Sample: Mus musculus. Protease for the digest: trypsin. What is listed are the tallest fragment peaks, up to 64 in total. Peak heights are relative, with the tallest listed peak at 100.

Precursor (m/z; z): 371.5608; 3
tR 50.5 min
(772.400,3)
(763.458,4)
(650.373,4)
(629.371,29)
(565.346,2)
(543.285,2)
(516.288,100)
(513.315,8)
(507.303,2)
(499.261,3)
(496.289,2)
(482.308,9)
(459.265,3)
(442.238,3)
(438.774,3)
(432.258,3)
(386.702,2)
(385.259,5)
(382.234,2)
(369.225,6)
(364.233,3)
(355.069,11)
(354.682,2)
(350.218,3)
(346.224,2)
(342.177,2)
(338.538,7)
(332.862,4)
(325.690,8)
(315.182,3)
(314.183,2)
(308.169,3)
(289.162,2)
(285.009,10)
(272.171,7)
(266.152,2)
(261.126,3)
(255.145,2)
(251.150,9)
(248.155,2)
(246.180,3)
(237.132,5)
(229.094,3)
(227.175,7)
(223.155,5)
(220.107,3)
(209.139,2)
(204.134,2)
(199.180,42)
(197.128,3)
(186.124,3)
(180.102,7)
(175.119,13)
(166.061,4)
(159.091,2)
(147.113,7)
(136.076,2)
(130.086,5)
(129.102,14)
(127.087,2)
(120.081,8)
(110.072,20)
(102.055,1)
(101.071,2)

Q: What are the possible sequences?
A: VHLLHQLPR (almost certain, 99%)

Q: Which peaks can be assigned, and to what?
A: 175.119 [y1+] | 272.171 [y2+] | 385.259 [y3+] | 513.315 [y4+] | 650.373 [y5+] | 325.690 [y5++] | 763.458 [y6+] | 382.234 [y6++] | 438.774 [y7++] | 507.303 [y8++] | 338.538 [y8+++] | 237.132 [b2+] | 350.218 [b3+] | 255.145 [y2-NH3+] | 496.289 [y4-NH3+] | 209.139 [a2+] | 101.071 [imm Q] | 110.072 [imm H]